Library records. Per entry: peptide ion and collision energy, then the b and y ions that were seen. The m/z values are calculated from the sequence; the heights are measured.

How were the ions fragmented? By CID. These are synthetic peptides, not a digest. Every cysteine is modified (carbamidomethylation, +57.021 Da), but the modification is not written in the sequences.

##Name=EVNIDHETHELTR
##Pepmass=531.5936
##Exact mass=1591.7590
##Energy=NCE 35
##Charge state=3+
| m/z | Intensity | Ion |
| :-: | :-: | :-: |
| 682.831 | 999 | y11^2+ |
| 569.268 | 933 | y9^2+ |
| 378.704 | 366 | y6^2+ |
| 511.754 | 343 | y8^2+ |
| 625.810 | 233 | y10^2+ |
| 518.293 | 225 | y4 |
| 389.251 | 105 | y3 |
| 328.180 | 84 | y5^2+ |
| 229.118 | 59 | b2 |
| 443.225 | 50 | y7^2+ |
| 837.374 | 45 | b7 |
| 343.161 | 42 | b3 |
| 602.765 | 32 | b10^2+ |
| 732.365 | 31 | y12^2+ |
| 276.167 | 26 | y2 |
| 655.352 | 25 | y5 |
| 571.272 | 20 | b5 |
| 659.307 | 20 | b11^2+ |
| 756.400 | 18 | y6 |
| 885.442 | 18 | y7 |
| 175.119 | 14 | y1 |
| 708.331 | 12 | b6 |
| 938.421 | 11 | b8 |
| 195.129 | 10 | y3^2+ |
| 709.831 | 10 | b12^2+ |
| 538.244 | 8 | b9^2+ |
| 1137.528 | 4 | y9 |
| 354.669 | 3 | b6^2+ |
| 419.190 | 3 | b7^2+ |
| 1022.501 | 1 | y8 |

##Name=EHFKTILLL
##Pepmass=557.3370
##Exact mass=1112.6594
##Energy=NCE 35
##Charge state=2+
| m/z | Intensity | Ion |
| :-: | :-: | :-: |
| 491.790 | 999 | b8^2+ |
| 492.816 | 180 | y8^2+ |
| 847.565 | 153 | y7 |
| 245.186 | 122 | y2 |
| 869.488 | 118 | b7 |
| 700.497 | 63 | y6 |
| 982.572 | 63 | b8 |
| 267.109 | 59 | b2 |
| 435.248 | 59 | b7^2+ |
| 414.177 | 43 | b3 |
| 756.404 | 34 | b6 |
| 542.272 | 29 | b4 |
| 358.270 | 29 | y3 |
| 984.624 | 17 | y8 |
| 471.354 | 15 | y4 |
| 572.402 | 12 | y5 |
| 643.320 | 10 | b5 |
| 378.706 | 9 | b6^2+ |
| 424.286 | 6 | y7^2+ |
| 322.164 | 3 | b5^2+ |

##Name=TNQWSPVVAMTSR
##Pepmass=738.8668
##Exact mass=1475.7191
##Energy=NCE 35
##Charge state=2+
| m/z | Intensity | Ion |
| :-: | :-: | :-: |
| 860.466 | 999 | y8 |
| 947.498 | 978 | y9 |
| 474.253 | 581 | y9^2+ |
| 1133.577 | 532 | y10 |
| 530.236 | 434 | b4 |
| 565.276 | 415 | y5 |
| 617.268 | 341 | b5 |
| 344.156 | 208 | b3 |
| 494.239 | 206 | y4 |
| 664.345 | 165 | y6 |
| 363.199 | 153 | y3 |
| 912.457 | 145 | b8 |
| 1114.535 | 95 | b10 |
| 983.495 | 83 | b9 |
| 1261.636 | 81 | y11 |
| 688.343 | 75 | y12^2+ |
| 714.321 | 51 | b6 |
| 1215.583 | 49 | b11 |
| 813.389 | 49 | b7 |
| 262.151 | 44 | y2 |
| 567.292 | 35 | y10^2+ |
| 1302.615 | 30 | b12 |
| 763.413 | 29 | y7 |
| 216.098 | 10 | b2 |
| 382.210 | 6 | y7^2+ |

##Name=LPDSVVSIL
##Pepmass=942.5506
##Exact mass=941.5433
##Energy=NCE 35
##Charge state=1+
| m/z | Intensity | Ion |
| :-: | :-: | :-: |
| 811.456 | 999 | b8 |
| 611.340 | 619 | b6 |
| 698.372 | 386 | b7 |
| 512.271 | 271 | b5 |
| 829.467 | 132 | y8 |
| 326.171 | 44 | b3 |
| 431.286 | 30 | y4 |
| 617.387 | 27 | y6 |
| 413.203 | 23 | b4 |
| 530.355 | 22 | y5 |
| 332.218 | 16 | y3 |
| 732.414 | 10 | y7 |